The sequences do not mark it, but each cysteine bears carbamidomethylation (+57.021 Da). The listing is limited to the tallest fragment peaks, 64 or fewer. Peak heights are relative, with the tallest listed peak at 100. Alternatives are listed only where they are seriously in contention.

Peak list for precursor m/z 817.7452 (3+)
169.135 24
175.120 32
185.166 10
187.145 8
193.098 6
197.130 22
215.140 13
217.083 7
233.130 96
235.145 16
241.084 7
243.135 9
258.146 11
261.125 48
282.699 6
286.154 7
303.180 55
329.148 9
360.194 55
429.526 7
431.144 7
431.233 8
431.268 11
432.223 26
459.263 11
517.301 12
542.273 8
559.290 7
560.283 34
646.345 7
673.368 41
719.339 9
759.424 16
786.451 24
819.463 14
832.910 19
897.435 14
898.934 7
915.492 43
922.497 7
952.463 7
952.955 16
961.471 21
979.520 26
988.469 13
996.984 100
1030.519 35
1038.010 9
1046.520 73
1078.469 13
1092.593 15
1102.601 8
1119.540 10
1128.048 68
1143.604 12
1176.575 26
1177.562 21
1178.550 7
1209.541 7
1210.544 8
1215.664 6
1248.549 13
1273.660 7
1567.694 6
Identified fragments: y1 +R = 175.120, y2 +Q = 303.180, y3 +E = 432.223, y4 +Q = 560.283, y5 +L = 673.368, y6 +L = 786.451, y7 +E = 915.492, y8 +D = 1030.519, y9 +I = 1143.604, y13²⁺ = 832.910, y14²⁺ +E = 897.435, y15²⁺ +Q = 961.471, y16²⁺ +A = 996.984, y17²⁺ +V = 1046.520, y18²⁺ +Y = 1128.048, y19²⁺ +P = 1176.575, b2 +VP = 197.130, b3 +Y = 360.194, b4 +V = 459.263, y2-NH3 = 286.154, y4-H2O = 542.273, y15-H2O²⁺ = 952.463, y15-NH3²⁺ = 952.955, y16-NH3²⁺ = 988.469, y17-NH3²⁺ = 1038.010, y18-NH3²⁺ = 1119.540, a2 = 169.135, a4 = 431.268, internal EI-CO = 215.140, internal PY-CO = 233.130, internal EI = 243.135, internal PY = 261.125, internal AQE = 329.148, internal PYVA = 431.233, internal PYVAQ = 559.290
Top candidate: VPYVAQEIQEEIDELLQEQR with a sodium ion in place of a proton (+21.982 Da) (unlocalised), 0.90
Source protein: Amyloid beta precursor like protein 2 (APLP2, Q06481)
Residues: 550-569
Species: Homo sapiens
Neutral mass: 2450.214 Da

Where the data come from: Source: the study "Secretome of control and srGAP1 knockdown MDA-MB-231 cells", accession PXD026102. Derived from Homo sapiens. Sample details: strain: MDA-MB-231; material: conditioned medium (secretome); health: breast cancer; time: 48 h conditioning. For digestion, trypsin was used. Mass spectrometer: Q Exactive HF.